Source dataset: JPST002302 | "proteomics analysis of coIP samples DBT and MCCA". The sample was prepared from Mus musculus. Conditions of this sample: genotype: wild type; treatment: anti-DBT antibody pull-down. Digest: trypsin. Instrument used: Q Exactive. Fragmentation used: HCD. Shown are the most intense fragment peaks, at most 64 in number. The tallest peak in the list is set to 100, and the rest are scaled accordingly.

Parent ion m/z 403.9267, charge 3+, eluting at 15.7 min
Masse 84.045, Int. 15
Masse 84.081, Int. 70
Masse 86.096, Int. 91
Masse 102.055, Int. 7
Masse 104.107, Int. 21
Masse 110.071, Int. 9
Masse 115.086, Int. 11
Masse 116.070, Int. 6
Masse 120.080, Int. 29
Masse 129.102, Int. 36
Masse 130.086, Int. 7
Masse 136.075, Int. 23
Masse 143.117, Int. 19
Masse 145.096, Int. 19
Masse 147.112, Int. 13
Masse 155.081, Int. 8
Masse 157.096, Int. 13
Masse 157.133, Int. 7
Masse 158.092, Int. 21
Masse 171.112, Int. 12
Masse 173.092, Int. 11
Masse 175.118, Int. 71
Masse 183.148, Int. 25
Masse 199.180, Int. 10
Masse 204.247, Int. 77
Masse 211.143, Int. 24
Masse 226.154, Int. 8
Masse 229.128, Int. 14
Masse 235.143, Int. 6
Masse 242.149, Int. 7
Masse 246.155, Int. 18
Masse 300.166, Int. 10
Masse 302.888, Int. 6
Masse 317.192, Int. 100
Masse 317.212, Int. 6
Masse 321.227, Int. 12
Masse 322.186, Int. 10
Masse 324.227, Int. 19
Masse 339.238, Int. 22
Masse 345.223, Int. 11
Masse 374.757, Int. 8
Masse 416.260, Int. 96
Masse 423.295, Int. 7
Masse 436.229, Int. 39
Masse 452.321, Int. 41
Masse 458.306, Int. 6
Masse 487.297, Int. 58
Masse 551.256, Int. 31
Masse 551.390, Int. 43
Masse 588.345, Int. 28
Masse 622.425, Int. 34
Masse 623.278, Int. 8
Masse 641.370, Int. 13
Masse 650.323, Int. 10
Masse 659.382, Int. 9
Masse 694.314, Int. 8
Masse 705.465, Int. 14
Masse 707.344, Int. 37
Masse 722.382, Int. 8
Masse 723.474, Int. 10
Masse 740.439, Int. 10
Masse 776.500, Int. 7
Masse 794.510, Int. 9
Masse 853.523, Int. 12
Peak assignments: 175.118 y1; 246.155 y2; 317.192 y3; 416.260 y4; 487.297 y5; 588.345 y6; 659.382 y7; 226.154 b2; 339.238 b3; 452.321 b4; 551.390 b5; 622.425 b6; 723.474 b7; 794.510 b8; 158.092 y1-NH3; 229.128 y2-NH3; 300.166 y3-NH3; 641.370 y7-H2O; 740.439 y8-H2O; 853.523 y9-H2O; 321.227 b3-H2O; 705.465 b7-H2O; 776.500 b8-H2O; 143.117 int(VA-CO); 145.096 int(AT-CO); 155.081 int(AT-H2O); 171.112 int(VA); 173.092 int(AT); 183.148 int(PI-CO); 211.143 int(PI); 242.149 int(AVA); 324.227 int(PIL); 423.295 int(PILV); 84.081 Imm-K-NH3; 86.096 Imm-L/I
Peptide: KPILVATAVAAR
Probability correct: 0.99
Mass error: -1.8 ppm | Explained intensity: 67% | Bonds covered: 10 of 11 | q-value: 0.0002 | Protein: ATP-dependent RNA helicase DDX3Y (Ddx3y, Q62095) | Taxon: Mus musculus | Observed mass: 1208.758 Da